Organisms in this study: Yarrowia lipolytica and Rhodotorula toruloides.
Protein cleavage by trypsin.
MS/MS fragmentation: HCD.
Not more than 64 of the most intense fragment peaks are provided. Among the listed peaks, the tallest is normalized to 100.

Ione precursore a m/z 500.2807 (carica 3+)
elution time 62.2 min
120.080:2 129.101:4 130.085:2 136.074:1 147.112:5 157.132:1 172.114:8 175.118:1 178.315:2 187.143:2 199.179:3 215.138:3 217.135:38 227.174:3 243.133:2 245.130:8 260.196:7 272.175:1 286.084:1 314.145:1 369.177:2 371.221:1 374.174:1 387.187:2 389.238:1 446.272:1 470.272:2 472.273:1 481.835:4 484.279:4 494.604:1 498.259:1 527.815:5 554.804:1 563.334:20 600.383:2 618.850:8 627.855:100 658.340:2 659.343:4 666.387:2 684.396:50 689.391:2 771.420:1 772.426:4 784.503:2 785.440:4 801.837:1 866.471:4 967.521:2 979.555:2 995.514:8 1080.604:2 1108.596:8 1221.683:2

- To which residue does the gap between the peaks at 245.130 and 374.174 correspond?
  The difference is 129.044, which corresponds to glutamate (E), residue mass 129.043.

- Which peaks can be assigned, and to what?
  y1-H2O = 129.101; y1-NH3 = 130.085; y1 = 147.112; LE-CO internal = 215.138; a2 = 217.135; LE internal = 243.133; b2 = 245.130; y2 = 260.196; b3 = 374.174; y3 = 389.238; EALR internal = 470.272; parent-NH3+++ = 494.604; y9++ = 527.815; y10++ = 563.334; y11-H2O++ = 618.850; y11++ = 627.855; y12++ = 684.396; y7 = 785.440

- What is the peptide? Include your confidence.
  1) MLEALRPGLEELK, 0.99